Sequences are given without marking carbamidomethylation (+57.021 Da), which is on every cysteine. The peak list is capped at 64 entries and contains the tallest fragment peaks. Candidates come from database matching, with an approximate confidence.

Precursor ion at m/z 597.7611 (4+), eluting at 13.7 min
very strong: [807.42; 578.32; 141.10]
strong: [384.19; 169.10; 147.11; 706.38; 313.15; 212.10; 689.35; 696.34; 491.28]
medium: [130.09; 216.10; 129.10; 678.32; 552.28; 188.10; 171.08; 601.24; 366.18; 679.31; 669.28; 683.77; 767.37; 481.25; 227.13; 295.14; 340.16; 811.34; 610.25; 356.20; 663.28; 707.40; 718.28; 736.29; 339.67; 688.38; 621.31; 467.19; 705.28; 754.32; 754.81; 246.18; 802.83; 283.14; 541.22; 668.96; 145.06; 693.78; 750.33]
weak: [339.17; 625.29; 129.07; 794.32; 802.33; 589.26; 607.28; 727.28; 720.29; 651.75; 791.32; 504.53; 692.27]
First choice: APNTPASGANGDGSM[Oxidation]SQTQSGSTVK and a sodium ion in place of a proton (+21.982 Da), position not fixed by the fragments (0.90)
Explained peaks:
129.07  int GA
129.10  y1-H2O
130.09  y1-NH3
141.10  a2
145.06  int SG
147.11  y1
169.10  b2
188.10  int NT-CO
212.10  int PN
216.10  int NT
246.18  y2
283.14  b3
295.14  int PNT-H2O
313.15  int PNT
356.20  a4
366.18  b4-H2O
384.19  b4
481.25  b5
491.28  y5
552.28  b6
578.32  y6
621.31  b7-H2O
678.32  b8-H2O
679.31  b8-NH3
689.35  y7-NH3
696.34  b8
706.38  y7
754.32  y15^2+
767.37  b9
802.83  y16-NH3^2+
807.42  y8
811.34  y16^2+

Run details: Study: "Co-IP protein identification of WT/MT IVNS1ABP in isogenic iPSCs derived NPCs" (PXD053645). Sample origin: Homo sapiens. Sample details: material: iPSC-derived neural progenitor cells; extract: IVNS1ABP antibody co-immunoprecipitation. Digestion protease: trypsin. The spectra come from LTQ Orbitrap Elite, and fragmentation was by HCD.